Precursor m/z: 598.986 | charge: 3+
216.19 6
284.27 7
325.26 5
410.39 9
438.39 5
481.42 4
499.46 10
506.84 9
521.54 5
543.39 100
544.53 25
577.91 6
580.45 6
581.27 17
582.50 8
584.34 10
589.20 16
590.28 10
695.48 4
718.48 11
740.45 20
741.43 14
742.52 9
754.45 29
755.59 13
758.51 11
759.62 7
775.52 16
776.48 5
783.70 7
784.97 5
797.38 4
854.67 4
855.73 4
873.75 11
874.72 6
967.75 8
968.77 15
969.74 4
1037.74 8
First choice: (+57.02)-QHQMQLVDSIVRQR [15%]; or QH(+57.02)QMQLVDSIVRQR [15%]; or QHQM(+57.02)QLVDSIVRQR [5%]
The doubt is over which residue is modified.
Matched peaks under the best match: y8+++ 325.26 | y9++ 543.39 | y6 758.51 | y7 873.75 | y7 M+1 874.72 | b8 1037.74

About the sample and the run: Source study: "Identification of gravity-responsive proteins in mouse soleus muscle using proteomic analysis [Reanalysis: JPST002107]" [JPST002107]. The sample was sourced from Mus musculus. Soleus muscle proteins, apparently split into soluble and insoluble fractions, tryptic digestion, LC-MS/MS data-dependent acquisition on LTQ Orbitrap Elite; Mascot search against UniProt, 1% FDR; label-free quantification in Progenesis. The digesting enzyme was trypsin. Instrument used: LTQ Orbitrap Elite. The fragment scans are low resolution (about ±0.5 m/z).